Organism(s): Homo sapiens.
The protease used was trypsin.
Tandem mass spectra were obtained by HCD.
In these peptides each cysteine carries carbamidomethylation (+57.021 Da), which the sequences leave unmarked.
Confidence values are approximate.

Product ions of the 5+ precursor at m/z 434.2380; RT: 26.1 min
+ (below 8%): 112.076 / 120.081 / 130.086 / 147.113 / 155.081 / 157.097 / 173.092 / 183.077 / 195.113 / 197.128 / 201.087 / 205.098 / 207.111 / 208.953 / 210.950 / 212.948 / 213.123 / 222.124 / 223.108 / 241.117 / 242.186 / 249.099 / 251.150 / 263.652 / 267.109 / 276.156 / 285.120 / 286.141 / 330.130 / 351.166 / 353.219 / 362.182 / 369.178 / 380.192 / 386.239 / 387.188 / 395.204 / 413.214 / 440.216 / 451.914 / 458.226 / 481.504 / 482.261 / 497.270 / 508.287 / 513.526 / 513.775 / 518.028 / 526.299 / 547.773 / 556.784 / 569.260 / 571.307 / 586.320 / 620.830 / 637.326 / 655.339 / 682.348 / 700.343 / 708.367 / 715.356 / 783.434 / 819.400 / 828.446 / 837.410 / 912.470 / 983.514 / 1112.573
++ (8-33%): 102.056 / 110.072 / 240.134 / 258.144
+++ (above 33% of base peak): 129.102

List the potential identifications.
#1 VKEKEAELKEAEKELHEK: 99%

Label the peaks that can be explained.
immonium E 102.06, immonium H 110.07, y1-H2O 129.10, y1-NH3 130.09, y1 147.11, y3++ 207.11, y2-H2O 258.14, y4++ 263.65, y2 276.16, internal EAE 330.13, internal ELH-H2O 362.18, internal EKE-H2O 369.18, internal ELH 380.19, internal KEK 386.24, internal EKE 387.19, y3-H2O 395.20, y3 413.21, y11+++ 451.91, internal EKEA 458.23, y4-H2O 508.29, y4 526.30, y9-H2O++ 547.77, y9++ 556.78, y10++ 620.83, y5-H2O 637.33, y5 655.34, y6 783.43, y7 912.47, y8 983.51

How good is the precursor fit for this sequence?
We calculate m/z 434.2379, so the error is +0.2 ppm.